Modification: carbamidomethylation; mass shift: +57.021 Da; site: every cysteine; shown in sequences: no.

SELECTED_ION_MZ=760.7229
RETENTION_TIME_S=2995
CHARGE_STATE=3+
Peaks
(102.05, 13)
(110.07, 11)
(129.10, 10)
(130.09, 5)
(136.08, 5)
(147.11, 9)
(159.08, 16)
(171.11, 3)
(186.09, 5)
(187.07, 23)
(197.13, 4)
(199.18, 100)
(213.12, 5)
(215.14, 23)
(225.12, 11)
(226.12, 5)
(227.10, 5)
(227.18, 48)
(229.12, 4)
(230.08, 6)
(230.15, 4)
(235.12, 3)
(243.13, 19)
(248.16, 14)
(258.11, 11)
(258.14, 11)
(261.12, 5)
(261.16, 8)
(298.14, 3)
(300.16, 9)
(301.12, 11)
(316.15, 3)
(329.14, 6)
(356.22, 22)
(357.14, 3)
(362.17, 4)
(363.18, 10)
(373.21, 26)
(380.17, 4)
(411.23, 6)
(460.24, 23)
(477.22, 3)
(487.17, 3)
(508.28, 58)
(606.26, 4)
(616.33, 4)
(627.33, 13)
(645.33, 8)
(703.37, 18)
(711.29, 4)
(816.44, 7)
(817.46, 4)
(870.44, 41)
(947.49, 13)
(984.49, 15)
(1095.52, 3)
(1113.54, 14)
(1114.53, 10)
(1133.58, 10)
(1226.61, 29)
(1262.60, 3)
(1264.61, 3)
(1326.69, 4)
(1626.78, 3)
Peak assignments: [(147.11, "y1"), (248.16, "y2"), (411.23, "y3"), (508.28, "y4"), (645.33, "y5"), (870.44, "y7"), (984.49, "y8"), (1113.54, "y9"), (1226.61, "y10"), (227.18, "b2"), (356.22, "b3"), (129.10, "y1-H2O"), (130.09, "y1-NH3"), (230.15, "y2-H2O"), (627.33, "y5-H2O"), (1095.52, "y9-H2O"), (199.18, "a2"), (159.08, "int(GE-CO)"), (171.11, "int(LG)"), (186.09, "int(AN)"), (187.07, "int(GE)"), (215.14, "int(IE-CO)"), (225.12, "int(IE-H2O)"), (226.12, "int(PQ)"), (230.08, "int(ND)"), (235.12, "int(HP)"), (243.13, "int(IE)"), (258.11, "int(GEA)"), (261.12, "int(PY)"), (300.16, "int(ELG)"), (301.12, "int(AND)"), (329.14, "int(NDV)"), (362.17, "int(PYT)"), (363.18, "int(PQH)"), (477.22, "int(NPQH)"), (102.05, "E immonium"), (110.07, "H immonium"), (136.08, "Y immonium")]
Hits:
1. IIELGEANDVIENPQHPYTK - very high, 99%
Modified residues: none | Calculated monoisotopic mass: 2279.1434 Da | Bond coverage: 11 of 19 | Precursor neutral mass: 2279.147 Da

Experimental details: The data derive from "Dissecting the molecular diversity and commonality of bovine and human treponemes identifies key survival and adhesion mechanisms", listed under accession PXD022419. Sample conditions: material: cell pellet. Proteins were subjected to digestion with trypsin. Instrument of acquisition: Q Exactive.